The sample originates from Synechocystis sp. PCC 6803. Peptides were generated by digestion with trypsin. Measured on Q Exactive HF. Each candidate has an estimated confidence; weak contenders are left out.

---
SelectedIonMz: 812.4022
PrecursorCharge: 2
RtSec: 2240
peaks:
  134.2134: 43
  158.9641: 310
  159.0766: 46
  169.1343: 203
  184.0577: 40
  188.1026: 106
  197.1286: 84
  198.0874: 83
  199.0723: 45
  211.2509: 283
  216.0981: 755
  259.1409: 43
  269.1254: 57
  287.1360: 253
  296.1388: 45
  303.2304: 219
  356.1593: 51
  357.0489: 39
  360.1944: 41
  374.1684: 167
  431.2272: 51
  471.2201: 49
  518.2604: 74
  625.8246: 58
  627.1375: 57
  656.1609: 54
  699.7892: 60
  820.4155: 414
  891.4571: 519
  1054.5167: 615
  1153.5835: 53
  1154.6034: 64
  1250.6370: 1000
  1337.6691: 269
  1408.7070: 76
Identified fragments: 1250.6370 y12; 216.0981 b2; 1054.5167 y10; 891.4571 y9; 820.4155 y8; 1337.6691 y13; 287.1360 b3; 169.1343 internal PV-CO; 374.1684 b4; 188.1026 a2; 197.1286 internal PV; 198.0874 b2-H2O; 1408.7070 y14; 625.8246 y12(2+); 269.1254 b3-H2O; 1153.5835 y11; 356.1593 b4-H2O; 431.2272 internal PVYA; 471.2201 b5; 159.0766 internal AS; 199.0723 b2-NH3; 259.1409 a3; 360.1944 internal PVY
Peptide call: NTASPVYAGSTAESLR
Confidence in the match: high, 90%
Other possibilities: none found
Monoisotopic mass: 1622.7900 Da | Precursor mass error: -0.1 ppm | Explained intensity: 80% | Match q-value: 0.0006 | Source protein: Phycobilisome 32.1 kDa linker polypeptide, phycocyanin-associated, rod 2 (cpcC2, P73204) | Location: 197-212 | Species: Synechocystis sp. | Precursor neutral mass: 1622.790 Da